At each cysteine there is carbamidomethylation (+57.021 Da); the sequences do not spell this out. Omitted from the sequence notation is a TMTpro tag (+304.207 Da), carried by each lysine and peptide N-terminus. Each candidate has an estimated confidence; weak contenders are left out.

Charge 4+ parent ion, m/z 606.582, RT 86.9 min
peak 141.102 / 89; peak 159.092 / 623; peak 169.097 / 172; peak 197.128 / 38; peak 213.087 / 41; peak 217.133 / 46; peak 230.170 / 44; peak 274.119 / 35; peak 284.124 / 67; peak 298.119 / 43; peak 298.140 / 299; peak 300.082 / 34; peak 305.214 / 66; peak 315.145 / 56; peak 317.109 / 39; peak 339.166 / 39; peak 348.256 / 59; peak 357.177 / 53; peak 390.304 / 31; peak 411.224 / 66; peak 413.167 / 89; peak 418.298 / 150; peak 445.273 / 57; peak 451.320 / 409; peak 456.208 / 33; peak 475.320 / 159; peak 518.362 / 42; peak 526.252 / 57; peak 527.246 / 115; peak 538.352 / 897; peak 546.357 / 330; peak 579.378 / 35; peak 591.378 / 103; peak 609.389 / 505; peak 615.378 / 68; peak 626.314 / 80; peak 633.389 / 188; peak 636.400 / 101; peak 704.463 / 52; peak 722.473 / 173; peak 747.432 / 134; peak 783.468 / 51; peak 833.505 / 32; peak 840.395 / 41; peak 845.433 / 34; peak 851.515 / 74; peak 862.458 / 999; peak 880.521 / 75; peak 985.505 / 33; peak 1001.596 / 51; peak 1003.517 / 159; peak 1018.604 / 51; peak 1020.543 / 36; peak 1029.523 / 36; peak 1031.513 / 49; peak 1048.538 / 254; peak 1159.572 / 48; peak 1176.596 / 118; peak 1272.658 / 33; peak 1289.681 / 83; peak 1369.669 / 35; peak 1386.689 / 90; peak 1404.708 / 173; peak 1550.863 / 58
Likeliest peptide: LGASNDWQLDPAELASK
Confidence: 99%
Modifications: only the fixed ones | Calculated mass: 2422.2989 Da
Peak assignments: {"451.32": "y1", "538.35": "y2", "609.39": "y3", "722.47": "y4", "851.52": "y5", "1003.52": "y16++", "418.30": "b1", "475.32": "b2", "546.36": "b3", "633.39": "b4", "747.43": "b5", "862.46": "b6", "1048.54": "b7", "1176.60": "b8", "1289.68": "b9", "1404.71": "b10", "591.38": "y3-H2O", "704.46": "y4-H2O", "833.51": "y5-H2O", "1001.60": "y7-H2O", "615.38": "b4-H2O", "845.43": "b6-NH3", "1031.51": "b7-NH3", "1159.57": "b8-NH3", "1272.66": "b9-NH3", "1386.69": "b10-H2O", "390.30": "a1", "518.36": "a3", "1020.54": "a7", "141.10": "internal-PA-CO", "169.10": "internal-PA", "213.09": "internal-DP", "284.12": "internal-DPA", "298.14": "internal-PAE", "315.15": "internal-WQ", "317.11": "internal-SND", "357.18": "internal-QLD", "411.22": "internal-PAEL", "413.17": "internal-DPAE", "159.09": "immonium W", "305.21": "cleaved tag"}

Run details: The origin of the sample is Rattus norvegicus. The sample: material: hippocampus; time: aged (70 weeks old at start); tmt mix: ethanol gavage and water gavage rats; fraction: 2. For digestion, trypsin was used. These spectra were measured on Q Exactive HF.